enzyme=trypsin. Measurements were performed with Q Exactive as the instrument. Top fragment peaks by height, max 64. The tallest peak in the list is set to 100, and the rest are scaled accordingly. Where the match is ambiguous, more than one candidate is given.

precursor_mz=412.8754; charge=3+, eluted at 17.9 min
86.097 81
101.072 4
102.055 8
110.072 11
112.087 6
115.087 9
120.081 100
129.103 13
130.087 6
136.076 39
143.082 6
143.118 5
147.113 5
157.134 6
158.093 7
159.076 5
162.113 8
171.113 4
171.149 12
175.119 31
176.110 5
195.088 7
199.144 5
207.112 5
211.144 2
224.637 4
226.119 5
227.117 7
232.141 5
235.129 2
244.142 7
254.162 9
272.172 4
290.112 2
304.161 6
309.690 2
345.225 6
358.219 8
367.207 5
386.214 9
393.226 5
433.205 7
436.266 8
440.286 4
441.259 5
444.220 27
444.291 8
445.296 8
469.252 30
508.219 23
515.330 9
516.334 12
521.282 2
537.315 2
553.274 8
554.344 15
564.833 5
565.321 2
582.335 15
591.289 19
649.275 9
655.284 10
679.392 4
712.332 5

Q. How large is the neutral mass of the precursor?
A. 1235.604 Da, which is the difference m/z − 1.00728 multiplied by 3.

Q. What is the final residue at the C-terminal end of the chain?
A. R, arginine.

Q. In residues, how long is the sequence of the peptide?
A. Number of residues: 10.

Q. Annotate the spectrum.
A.
ion	m/z
Imm-L/I	86.097
Imm-Q	101.072
Imm-E	102.055
Imm-R-NH3	112.087
Imm-F	120.081
y1-NH3	158.093
y1	175.119
int. PQ	226.119
b2-NH3	227.117
b4^2	235.129
b2	244.142
int. RP	254.162
y2	304.161
a4	441.259
y4-CH4SO	444.220
b4	469.252
y4	508.219
a5	554.344
b5	582.335
y5-CH4SO	591.289
y5	655.284

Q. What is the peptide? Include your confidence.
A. SRPQLFGM[Oxidation]ER (confidence 99%)

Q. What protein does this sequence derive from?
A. Lipoprotein (MXAN_3957, Q1D5D6), residues 266 to 275.

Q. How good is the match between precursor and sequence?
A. Calc. m/z 412.8766, error -3.0 ppm.

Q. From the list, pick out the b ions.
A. b2, b4 and b5.